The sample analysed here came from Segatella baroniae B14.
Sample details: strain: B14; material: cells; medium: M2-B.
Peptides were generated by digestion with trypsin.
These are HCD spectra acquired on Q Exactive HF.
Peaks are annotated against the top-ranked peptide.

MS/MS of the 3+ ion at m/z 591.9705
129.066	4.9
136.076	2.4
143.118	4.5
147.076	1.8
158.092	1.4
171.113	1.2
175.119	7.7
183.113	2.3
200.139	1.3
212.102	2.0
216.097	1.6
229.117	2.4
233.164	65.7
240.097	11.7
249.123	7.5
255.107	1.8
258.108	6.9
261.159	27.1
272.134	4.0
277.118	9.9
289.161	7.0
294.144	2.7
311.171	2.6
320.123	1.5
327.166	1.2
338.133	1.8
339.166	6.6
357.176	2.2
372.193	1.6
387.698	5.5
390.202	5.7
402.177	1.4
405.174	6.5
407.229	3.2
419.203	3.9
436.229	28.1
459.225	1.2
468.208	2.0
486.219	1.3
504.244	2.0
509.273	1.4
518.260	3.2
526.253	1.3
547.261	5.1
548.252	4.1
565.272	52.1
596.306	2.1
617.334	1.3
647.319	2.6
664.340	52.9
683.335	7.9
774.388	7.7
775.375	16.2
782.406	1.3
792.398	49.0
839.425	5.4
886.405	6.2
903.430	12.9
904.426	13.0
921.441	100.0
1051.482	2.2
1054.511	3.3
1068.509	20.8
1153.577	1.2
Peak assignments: 683.335 y6 | 839.425 y8 | 143.118 a2 | 1054.511 y10 | 136.076 imm Y | 596.306 y5 | 509.273 y4 | 782.406 y7 | 171.113 b2 | 1153.577 y11 | 327.166 b4-H2O
Sequence: AVSSYLVSQGVSSSQFK
Posterior probability: 0.90
Alternative assignments: none found
Chemical formula: C78H124N20O27
Precursor error: -2.7 ppm
Explained intensity: 5%
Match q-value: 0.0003
Protein: Immunogenic 23 kDa lipoprotein PG3 (PBR_1942, D8DWB4)
Position in protein: 170-186
Neutral mass: 1772.890 Da
Order taken from the database: A1-V2, S3-L6, S8-Q9, S14-K17
Further peaks fit a co-eluting peptide: LFEQVEFNR (2+, m/z 591.30): 175.119 y1 | 261.159 b2 | 289.161 y2 | 390.202 b3 | 436.229 y3 | 518.260 b4 | 565.272 y4 | 617.334 b5 | 664.340 y5 | 792.398 y6 | 921.441 y7 | 1068.509 y8